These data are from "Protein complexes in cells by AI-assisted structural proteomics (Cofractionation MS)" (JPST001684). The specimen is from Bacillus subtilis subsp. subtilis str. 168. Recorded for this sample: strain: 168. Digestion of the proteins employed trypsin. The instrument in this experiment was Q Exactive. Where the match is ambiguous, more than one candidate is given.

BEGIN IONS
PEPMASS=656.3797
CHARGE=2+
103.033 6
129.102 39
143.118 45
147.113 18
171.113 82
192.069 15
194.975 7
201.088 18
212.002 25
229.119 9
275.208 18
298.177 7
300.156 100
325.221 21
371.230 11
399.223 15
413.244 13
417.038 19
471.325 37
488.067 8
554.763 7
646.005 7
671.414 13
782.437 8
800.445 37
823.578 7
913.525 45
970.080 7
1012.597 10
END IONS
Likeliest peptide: VAEVIEAEPVKK
Match confidence: 99%
Other candidates: none in contention
Elemental formula: C59H102N14O19
Calculated monoisotopic mass: 1310.7446 Da
Intensity explained: 81%
Bonds covered: 8 of 11
Protein match: Methionine--tRNA ligase (metG, P37465)
Protein positions: 572-583
Species: Bacillus subtilis
Residues the ladder does not order: V1-A2, A7-E8, P9-V10
Identified fragments:
- y1+, 147.113
- y2+, 275.208
- y4+, 471.325
- y6+, 671.414
- y7+, 800.445
- y8+, 913.525
- y9+, 1012.597
- b2+, 171.113
- b3+, 300.156
- b4+, 399.223
- y1-H2O+, 129.102
- y7-H2O+, 782.437
- a2+, 143.118
- a4+, 371.230
- AE internal, 201.088
- EV internal, 229.119
- PVK internal, 325.221